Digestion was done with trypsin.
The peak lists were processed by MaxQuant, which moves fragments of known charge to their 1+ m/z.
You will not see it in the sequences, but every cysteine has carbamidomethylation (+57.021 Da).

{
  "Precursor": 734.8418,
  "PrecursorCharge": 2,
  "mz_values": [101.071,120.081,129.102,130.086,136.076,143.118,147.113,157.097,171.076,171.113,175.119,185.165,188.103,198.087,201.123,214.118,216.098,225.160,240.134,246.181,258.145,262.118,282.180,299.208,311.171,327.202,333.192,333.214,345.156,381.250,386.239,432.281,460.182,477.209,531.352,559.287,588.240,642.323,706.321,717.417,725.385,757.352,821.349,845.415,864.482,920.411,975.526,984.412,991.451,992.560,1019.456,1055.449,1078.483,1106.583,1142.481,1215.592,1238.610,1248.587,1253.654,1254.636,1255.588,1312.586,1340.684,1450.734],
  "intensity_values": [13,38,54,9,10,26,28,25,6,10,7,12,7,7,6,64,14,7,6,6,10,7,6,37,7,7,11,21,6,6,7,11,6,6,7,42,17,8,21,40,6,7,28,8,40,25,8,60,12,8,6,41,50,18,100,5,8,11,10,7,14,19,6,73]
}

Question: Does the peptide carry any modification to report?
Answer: Yes, the peptide is modified: oxidation on M9.

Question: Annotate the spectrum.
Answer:
mz,ion
1142.481,y9
214.118,b3
984.412,y7
129.102,a2
1078.483,y9-CH4SO
559.287,y4
1055.449,y8
299.208,a4
147.113,y1
821.349,y6
143.118,internal-GL-CO
157.097,b2
920.411,y7-CH4SO
706.321,y5
1312.586,y11
991.451,y8-CH4SO
1248.587,y11-CH4SO
333.192,y2
258.145,internal-GLS
171.113,internal-GL
136.076,Y immonium
130.086,y1-NH3
642.323,y5-CH4SO
757.352,y6-CH4SO
327.202,b4
240.134,internal-GLS-H2O
201.123,internal-LS

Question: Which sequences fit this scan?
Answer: GVGLSAYDM[Oxidation]PEWK - high

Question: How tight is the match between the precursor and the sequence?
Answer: Theoretical m/z 734.8425; mass error -0.9 ppm.

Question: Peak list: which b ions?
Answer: b2, b3 and b4.